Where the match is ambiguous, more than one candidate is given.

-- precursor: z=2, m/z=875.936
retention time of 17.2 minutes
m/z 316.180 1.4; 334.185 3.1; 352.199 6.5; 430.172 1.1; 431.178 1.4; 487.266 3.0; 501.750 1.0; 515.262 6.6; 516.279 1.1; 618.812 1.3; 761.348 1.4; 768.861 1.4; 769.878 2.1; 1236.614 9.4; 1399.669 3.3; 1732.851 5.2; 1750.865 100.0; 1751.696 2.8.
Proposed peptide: LTHYPHQLSGGEQQR
Est. probability: 0.90
Next best: none close
Chemical formula: C75H115N25O24
Backbone bonds with an ion: 5 of 14
Protein match: ABC transporter ATP-binding protein (CCNA_01835, A0A0H3CAF2)
Protein's organism: Caulobacter vibrioides
Neutral mass: 1749.857 Da
Peak labels:
761.348	y7
501.750	y9(2+)
1236.614	y11
618.812	y11(2+)
1399.669	y12
768.861	y13(2+)
352.199	b3
515.262	b4
334.185	b3-18
487.266	a4
1750.865	precursor

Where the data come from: Species sampled: Caulobacter vibrioides NA1000. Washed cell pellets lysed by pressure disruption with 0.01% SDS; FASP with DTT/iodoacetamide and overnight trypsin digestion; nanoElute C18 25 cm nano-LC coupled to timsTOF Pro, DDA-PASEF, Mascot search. Experimental condition: strain: NA1000; material: whole cells. Digestion protease: trypsin. For these measurements the instrument was timsTOF Pro.